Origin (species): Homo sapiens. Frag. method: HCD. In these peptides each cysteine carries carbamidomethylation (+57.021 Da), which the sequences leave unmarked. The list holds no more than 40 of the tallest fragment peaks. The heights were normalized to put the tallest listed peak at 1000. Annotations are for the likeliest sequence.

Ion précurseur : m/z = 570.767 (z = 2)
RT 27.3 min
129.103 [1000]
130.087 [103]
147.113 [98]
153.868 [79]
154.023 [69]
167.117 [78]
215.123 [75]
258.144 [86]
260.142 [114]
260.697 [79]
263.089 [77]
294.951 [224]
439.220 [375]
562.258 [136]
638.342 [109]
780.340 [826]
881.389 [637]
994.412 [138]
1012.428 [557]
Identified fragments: 147.11 y1, 439.22 y3, 780.34 y6, 881.39 y7, 1012.43 y8, 260.14 b2, 994.41 b8, 129.10 y1-H2O, 130.09 y1-NH3, 258.14 y2-H2O, 562.26 precursor-NH3²⁺
Suggested sequence: KMTPEDYEK, near certain
PTMs: none
Monoisotopic mass: 1139.5169 Da
Backbone bonds with an ion: 5 of 8
Organism: Homo sapiens
Measured neutral mass: 1139.519 Da